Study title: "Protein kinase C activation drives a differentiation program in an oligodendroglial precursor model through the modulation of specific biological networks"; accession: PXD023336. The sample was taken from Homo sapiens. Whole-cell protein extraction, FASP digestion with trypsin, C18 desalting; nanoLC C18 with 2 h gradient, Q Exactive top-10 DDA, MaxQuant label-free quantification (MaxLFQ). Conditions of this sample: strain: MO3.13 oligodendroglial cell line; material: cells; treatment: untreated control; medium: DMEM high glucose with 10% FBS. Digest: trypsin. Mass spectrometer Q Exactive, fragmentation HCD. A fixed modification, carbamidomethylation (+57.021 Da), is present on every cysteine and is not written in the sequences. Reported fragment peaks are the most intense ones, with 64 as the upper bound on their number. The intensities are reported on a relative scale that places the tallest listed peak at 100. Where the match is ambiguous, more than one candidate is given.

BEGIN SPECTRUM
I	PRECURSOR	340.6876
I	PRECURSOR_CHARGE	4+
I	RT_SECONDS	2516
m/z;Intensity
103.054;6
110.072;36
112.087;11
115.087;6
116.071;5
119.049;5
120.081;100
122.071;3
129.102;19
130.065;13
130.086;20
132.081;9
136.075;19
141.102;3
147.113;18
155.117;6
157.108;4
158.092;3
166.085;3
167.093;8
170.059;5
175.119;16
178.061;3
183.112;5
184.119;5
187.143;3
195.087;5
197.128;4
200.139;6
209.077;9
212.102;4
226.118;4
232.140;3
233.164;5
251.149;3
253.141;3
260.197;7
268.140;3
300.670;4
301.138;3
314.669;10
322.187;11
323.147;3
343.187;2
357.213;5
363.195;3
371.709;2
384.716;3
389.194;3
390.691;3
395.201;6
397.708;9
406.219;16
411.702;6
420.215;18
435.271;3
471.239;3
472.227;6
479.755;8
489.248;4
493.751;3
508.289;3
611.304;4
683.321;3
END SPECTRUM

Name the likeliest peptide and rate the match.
{"RWERPNFNIK": "very strong"}

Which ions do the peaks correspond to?
147.113: y1; 260.197: y2; 343.187: b2; 472.227: b3; 314.669: b4(2+); 363.195: b5(2+); 420.215: b6(2+); 493.751: b7(2+); 129.102: y1-18; 130.086: y1-17; 357.213: y3-17; 611.304: b4-17; 411.702: b6-17(2+); 489.248: int. NFNI; 112.087: immonium R-17; 120.081: immonium F